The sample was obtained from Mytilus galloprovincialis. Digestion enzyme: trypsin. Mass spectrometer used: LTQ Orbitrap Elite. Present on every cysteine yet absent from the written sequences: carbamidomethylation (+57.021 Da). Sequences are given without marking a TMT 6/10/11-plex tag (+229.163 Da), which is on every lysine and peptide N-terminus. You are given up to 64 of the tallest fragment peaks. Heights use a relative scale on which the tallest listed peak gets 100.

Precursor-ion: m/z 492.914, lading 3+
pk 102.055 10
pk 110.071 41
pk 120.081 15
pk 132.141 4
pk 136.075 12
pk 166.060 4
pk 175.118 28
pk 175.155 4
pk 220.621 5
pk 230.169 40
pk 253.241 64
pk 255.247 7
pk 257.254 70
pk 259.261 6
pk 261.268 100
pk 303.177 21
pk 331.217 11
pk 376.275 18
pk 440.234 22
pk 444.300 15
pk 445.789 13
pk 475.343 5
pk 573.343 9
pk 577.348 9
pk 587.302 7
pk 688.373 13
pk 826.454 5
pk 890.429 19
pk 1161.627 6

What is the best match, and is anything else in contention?
TIEDSDFHGAR - 99%

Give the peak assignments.
* 102.055 = immonium E
* 110.071 = immonium H
* 120.081 = immonium F
* 175.118 = y1+
* 220.621 = y4++
* 230.169 = intact tag
* 303.177 = y3+
* 331.217 = b1+
* 440.234 = y4+
* 444.300 = b2+
* 573.343 = b3+
* 587.302 = y5+
* 688.373 = b4+
* 890.429 = b6+

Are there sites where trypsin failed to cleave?
None were missed.

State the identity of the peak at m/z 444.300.
The peak at m/z 444.300 belongs to b2+, i.e. the first 2 residues (TI), charge 1+.

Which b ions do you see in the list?
b1, b2, b3, b4 and b6.